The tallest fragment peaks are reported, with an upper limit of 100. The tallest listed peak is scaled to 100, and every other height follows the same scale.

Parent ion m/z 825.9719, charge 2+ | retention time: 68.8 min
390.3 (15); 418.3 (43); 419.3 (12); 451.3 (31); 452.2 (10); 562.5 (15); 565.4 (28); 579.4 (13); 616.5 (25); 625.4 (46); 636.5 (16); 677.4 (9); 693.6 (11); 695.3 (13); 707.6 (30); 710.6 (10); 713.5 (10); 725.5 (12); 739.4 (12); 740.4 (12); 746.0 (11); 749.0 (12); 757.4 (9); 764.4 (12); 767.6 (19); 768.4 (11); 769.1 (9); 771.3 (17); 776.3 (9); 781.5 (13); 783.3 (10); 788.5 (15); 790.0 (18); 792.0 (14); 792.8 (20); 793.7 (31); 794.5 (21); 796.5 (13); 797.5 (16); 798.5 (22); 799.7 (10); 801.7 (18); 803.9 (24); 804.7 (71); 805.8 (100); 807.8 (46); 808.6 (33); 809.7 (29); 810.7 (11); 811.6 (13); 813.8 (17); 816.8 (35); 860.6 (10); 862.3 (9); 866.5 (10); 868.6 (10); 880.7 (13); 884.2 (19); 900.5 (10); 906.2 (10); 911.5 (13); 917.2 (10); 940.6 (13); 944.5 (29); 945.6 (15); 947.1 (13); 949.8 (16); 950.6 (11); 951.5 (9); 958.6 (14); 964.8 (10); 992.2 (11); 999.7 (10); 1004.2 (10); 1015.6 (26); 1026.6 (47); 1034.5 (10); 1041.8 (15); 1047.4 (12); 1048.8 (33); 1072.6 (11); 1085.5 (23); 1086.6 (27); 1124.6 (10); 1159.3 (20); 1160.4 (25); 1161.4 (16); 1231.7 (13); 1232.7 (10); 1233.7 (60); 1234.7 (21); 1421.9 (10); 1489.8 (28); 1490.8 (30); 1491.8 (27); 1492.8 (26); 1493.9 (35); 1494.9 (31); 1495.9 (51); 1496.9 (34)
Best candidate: (tmtpro)-IFAAGFDSSK(tmtpro)
Reliability: 99%
Mods: a TMTpro tag on the N-terminus and a TMTpro tag on K10
Molecular formula: C64[13C]14H121N13[15N]4O21
Monoisotopic mass: 1649.9274 Da
Intensity explained: 26%
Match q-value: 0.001
Taxon: Homo sapiens
Neutral mass: 1649.929 Da
Residues the ladder does not order: none
Peaks accounted for: a1 390.3, b1 418.3, b1 13C 419.3, y1 451.3, y1 13C 452.2, b2 565.4, y3 625.4, b3 636.5, b4 707.6, b5 764.4, precursor-H2O^2 816.8, b6 911.5, y6 944.5, y6 13C 945.6, y7 1015.6, b7 1026.6, y8 1086.6, y9 1233.7, y9 13C 1234.7

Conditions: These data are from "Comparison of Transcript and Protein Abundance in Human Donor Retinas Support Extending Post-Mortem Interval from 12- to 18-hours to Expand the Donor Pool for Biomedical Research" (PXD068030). organism=Homo sapiens. Sample conditions: material: retina (macular punch inferior to fovea); mixed in multiplex: post-mortem interval 12 h and 18 h, 7 donors; fraction: high pH fraction 34% acetonitrile. The proteins were cleaved with trypsin. Recorded with CID fragmentation (instrument: Orbitrap Eclipse). Fragment masses are of low resolution, good to about 0.5 m/z.